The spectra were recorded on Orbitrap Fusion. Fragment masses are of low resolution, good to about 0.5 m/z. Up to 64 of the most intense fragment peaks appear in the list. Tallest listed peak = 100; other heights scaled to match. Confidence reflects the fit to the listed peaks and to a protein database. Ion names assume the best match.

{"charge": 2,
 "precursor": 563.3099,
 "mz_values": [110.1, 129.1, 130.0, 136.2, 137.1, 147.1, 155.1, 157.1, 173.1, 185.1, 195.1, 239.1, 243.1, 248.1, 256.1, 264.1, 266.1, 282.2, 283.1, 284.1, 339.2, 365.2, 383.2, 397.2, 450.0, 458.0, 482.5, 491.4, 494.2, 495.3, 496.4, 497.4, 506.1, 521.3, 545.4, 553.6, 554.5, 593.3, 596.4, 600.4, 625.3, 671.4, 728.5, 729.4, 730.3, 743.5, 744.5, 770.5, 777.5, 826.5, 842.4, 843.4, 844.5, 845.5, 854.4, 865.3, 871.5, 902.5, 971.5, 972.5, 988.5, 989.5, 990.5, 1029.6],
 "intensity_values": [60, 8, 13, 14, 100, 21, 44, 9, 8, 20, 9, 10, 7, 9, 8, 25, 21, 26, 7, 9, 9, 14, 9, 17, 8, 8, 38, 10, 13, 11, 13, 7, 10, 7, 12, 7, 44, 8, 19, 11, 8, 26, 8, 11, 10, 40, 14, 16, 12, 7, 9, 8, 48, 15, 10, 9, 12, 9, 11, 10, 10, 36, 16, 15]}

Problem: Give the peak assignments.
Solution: 136.2 -> imm(Y), 137.1 -> y1-H2O, 155.1 -> y1, 266.1 -> y2-H2O, 284.1 -> y2, 397.2 -> y3, 496.4 -> y4, 554.5 -> prec-H2O²⁺, 625.3 -> y5, 729.4 -> b6, 842.4 -> b7, 902.5 -> y7, 971.5 -> b8, 989.5 -> y8, 990.5 -> y8 13C

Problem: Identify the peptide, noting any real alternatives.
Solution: K(+8.01)SNYEVLEK(+8.01) - 99%

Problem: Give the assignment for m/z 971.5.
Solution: m/z 971.5 = b8; the first 8 residues (KSNYEVLE), charge 1+.